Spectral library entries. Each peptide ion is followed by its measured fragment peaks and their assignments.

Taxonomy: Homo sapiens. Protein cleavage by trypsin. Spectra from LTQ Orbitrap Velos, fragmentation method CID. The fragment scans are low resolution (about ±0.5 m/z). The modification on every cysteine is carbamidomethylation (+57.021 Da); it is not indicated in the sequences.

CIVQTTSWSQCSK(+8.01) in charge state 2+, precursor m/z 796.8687
246.20|307 (a2)
274.11|211 (b2)
373.30|253 (b3)
538.29|119
555.27|140
584.38|128 (b5-18)
617.26|712 (y5)
618.29|170 (y5 isotope)
638.28|161
651.40|158 (y11-18^2)
683.41|286
719.35|201
744.71|171
747.24|141
755.37|121
756.64|209
761.44|215
763.81|118
764.62|132
890.39|672 (y7)
891.41|245 (y7 isotope)
905.40|166
906.46|164
991.41|832 (y8)
992.38|300 (y8 isotope)
1091.47|173
1092.44|1000 (y9)
1093.45|400 (y9 isotope)
1178.36|216
1179.54|140
1185.59|120
1202.61|172 (y10-18)
1203.48|250 (y10-17)
1204.37|131 (y10-17 isotope)
1220.51|562 (y10)
1221.52|250 (y10 isotope)
1301.61|142 (y11-18)
1319.58|610 (y11)
1320.56|319 (y11 isotope)
1364.68|141
Confidence in the match: 99%

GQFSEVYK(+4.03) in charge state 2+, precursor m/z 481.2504
169.05|107 (b2-17)
186.05|196 (b2)
288.24|59
294.33|73
314.29|68 (y2)
333.32|81 (b3)
388.48|80
406.32|55
413.39|72 (y3)
414.25|64
415.32|152
416.35|54
423.83|403
435.43|59
443.85|88 (y7-18^2)
445.96|92
448.39|62
449.48|65
450.36|106
452.79|55 (y7^2)
454.05|79
454.97|227
455.80|59
507.25|92
531.17|58 (b5-18)
542.30|67 (y4)
553.19|64
628.26|80
629.29|396 (y5)
630.26|168
635.40|59
651.41|62
659.44|164
665.26|54
668.32|61
775.33|173
776.34|1000 (y6)
777.37|427 (y6 isotope)
811.36|72 (b7)
815.41|64
Confidence in the match: 99%